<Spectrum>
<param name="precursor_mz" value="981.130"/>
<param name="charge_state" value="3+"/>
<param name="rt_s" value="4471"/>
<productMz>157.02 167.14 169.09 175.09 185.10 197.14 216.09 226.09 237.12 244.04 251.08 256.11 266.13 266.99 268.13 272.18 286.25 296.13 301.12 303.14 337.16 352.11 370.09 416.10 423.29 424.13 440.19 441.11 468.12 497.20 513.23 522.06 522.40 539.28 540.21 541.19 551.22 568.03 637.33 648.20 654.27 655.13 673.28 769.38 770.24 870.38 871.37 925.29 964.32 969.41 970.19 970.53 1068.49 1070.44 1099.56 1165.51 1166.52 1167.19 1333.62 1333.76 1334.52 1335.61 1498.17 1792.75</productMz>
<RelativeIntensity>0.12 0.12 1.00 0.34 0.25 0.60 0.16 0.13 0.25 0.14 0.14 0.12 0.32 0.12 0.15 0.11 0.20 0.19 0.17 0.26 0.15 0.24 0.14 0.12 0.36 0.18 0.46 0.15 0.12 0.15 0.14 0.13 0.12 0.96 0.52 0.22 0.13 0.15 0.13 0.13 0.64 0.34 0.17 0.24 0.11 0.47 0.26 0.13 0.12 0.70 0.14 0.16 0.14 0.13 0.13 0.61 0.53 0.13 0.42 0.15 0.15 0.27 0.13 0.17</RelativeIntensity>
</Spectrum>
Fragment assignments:
mz,ion
175.09,y1 +R
303.14,y2 +Q
440.19,y3 +H
539.28,y4 +V
654.27,y5 +D
769.38,y6 +D
870.38,y7 +T
969.41,y8 +V
1068.49,y9 +V
1165.51,y10 +P
1333.62,y12 +PA
1335.61,y26^2+
157.02,b2 +VG
272.18,b3 +D
673.28,b7
337.16,b7^2+
1099.56,b12
637.33,y5-NH3
497.20,b5-H2O
244.04,a3
441.11,y3 M+1
655.13,y5 M+1
871.37,y7 M+1
1166.52,y10 M+1
Top candidate: VGDKDTGPNTGGMGAYSPAPVVTDDVHQR
Estimated confidence: almost certain, 99%
Other candidates: none
Intensity explained: 49%
Backbone bonds with an ion: 15 of 28
From protein: Phosphoribosylamine--glycine ligase (purD, Q8X612)
Taxon: Escherichia coli
Stretches of unproven order: V1-G2, K4-G7, P8-G12, M13-S17, P18-A19

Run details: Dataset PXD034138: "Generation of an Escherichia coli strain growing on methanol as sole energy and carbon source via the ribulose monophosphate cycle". Sampled organism(s): Escherichia coli. Sample conditions: material: cells. Cleavage enzyme: trypsin. Recorded on Orbitrap Fusion Lumos. MS2 resolution: low (0.5 m/z tolerance).